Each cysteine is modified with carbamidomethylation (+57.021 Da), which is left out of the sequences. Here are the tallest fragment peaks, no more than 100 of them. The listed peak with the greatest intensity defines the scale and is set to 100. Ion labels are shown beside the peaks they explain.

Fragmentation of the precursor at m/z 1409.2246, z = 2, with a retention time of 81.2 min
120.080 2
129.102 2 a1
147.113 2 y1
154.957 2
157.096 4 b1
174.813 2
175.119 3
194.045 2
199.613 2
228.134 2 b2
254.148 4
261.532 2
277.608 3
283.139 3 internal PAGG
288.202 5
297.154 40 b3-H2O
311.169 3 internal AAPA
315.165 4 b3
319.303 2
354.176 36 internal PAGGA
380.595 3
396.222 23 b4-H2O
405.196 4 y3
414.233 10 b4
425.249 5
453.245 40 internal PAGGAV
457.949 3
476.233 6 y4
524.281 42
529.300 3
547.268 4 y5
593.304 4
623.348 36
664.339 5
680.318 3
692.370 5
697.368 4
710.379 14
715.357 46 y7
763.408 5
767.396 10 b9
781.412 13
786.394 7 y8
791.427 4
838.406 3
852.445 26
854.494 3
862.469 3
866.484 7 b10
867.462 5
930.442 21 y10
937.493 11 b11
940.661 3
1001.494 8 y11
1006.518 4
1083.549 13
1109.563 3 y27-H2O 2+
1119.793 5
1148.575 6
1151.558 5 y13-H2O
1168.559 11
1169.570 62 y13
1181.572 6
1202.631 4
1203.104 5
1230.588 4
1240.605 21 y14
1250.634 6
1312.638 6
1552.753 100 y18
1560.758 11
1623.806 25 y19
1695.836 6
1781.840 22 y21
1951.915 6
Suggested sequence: (+43.01)-LASVPAGGAVAVSAAPGSAAPAAGSAPAAAEEK
Assignment confidence: 85%
Other candidates: (+43.01)-LASVPAGAGVAVSAAPGSAAPAAGSAPAAAEEK - 5%
The order of two neighbouring residues is in doubt.
Modifications: carbamylation on the N-terminus; Elemental formula: C120H197N35O43; Precursor mass error: +1.5 ppm; Matched intensity: 63%; Protein match: Large ribosomal subunit protein P2 (RPLP2, P05387); Species: Homo sapiens; Neutral mass: 2816.435 Da; Order not shown by the fragments: P5-A9, S13-A14, P16-A19, P21-A22, G24-S25, P27-A28

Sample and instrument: In terms of species, the sample is from Homo sapiens. Recorded for this sample: run type: fraction series; strain: HEK293; material: cells; dose: 1 mg peptide; fraction: 01. Peptides were generated by digestion with trypsin. Fragmented using HCD.